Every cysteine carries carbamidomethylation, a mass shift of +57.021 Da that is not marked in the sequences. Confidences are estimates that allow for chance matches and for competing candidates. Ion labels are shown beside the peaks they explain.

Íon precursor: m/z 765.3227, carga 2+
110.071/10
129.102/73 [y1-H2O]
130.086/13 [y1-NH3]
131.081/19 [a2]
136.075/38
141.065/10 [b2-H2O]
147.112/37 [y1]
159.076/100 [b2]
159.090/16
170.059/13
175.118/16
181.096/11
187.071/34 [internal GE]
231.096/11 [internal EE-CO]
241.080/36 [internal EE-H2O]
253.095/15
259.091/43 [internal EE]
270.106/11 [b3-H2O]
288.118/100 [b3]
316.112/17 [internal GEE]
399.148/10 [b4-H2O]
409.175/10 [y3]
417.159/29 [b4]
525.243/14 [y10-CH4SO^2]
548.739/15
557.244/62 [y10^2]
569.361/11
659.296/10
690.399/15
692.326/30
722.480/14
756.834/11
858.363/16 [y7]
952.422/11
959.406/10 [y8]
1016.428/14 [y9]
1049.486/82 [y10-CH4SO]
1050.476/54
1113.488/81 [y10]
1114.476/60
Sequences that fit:
- TGEEPGTSQSFM[+15.9949]DK | 0.99
Modified residues: oxidation on M12
Elemental formula: C62H96N16O27S
Theoretical neutral mass: 1528.6352 Da
Error: -2.8 ppm
Bond coverage: 8 of 13
From protein: Na+/H+ antiporter NhaC-like C-terminal domain-containing protein (PHATRDRAFT_49064, B7G9D4)
Position in protein: 429-442
Measured neutral mass: 1528.631 Da
Stretches of unproven order: T1-G2, S8-F11, M12-D13

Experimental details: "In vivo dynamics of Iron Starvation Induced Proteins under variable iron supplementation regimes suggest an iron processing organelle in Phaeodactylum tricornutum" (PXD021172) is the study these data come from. Taxon: Phaeodactylum tricornutum. The sample: material: cells. Proteolytic enzyme: trypsin. The instrument used was Q Exactive Plus.